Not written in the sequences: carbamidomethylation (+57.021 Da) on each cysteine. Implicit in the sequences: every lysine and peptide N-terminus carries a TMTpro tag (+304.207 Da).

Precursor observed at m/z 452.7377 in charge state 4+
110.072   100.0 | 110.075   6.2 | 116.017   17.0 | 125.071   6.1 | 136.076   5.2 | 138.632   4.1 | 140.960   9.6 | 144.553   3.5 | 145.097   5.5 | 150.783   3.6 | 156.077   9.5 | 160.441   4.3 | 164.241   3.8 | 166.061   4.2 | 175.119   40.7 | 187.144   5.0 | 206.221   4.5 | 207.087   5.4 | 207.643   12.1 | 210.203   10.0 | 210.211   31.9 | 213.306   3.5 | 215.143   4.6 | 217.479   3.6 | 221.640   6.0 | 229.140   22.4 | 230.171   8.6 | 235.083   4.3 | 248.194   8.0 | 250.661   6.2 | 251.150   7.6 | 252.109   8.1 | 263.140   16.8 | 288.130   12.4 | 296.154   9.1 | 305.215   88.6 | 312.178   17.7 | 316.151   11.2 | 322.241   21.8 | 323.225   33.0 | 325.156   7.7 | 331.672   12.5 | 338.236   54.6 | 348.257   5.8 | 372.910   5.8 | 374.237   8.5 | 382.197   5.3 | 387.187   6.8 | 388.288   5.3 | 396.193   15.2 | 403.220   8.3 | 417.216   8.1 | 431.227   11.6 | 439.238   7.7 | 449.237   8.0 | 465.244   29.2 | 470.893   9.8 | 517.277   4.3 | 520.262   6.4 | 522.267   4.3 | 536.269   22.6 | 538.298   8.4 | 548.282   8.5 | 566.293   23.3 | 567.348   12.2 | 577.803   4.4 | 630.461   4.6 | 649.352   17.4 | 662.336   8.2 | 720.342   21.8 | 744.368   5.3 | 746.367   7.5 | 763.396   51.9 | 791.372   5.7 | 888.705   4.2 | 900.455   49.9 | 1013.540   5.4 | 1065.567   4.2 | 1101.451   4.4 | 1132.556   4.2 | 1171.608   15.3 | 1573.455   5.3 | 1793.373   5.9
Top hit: CTAGTLHNLSHHR
Certainty: 99%
Alternatives: -
Chemical formula: C69[13C]7H123N25[15N]2O22S | Calculated monoisotopic mass: 1806.9232 Da | Share of listed intensity explained: 46% | Bonds covered: 11 of 12 | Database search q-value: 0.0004 | Organism: Python bivittatus | Precursor neutral mass: 1806.922 Da
Peak labels: {"175.119": "y1", "312.178": "y2", "449.237": "y3", "536.269": "y4", "649.352": "y5", "763.396": "y6", "382.197": "y6^2", "900.455": "y7", "1013.540": "y8", "1171.608": "y10", "465.244": "b1", "566.293": "b2", "431.227": "y3-H2O", "746.367": "y6-NH3", "548.282": "b2-H2O", "538.298": "a2", "110.072": "H immonium", "305.215": "tag ion"}

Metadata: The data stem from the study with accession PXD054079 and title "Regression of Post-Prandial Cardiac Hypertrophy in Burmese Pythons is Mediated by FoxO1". The specimen is from Python bivittatus. Conditions of this sample: material: heart ventricle tissue; mixed: pooled feeding timepoints (TMT multiplex). The peptides come from proteins digested with trypsin. What were the spectra measured on? Q Exactive HF-X. Where isotope peaks gave a fragment's charge, it was converted to its singly charged m/z.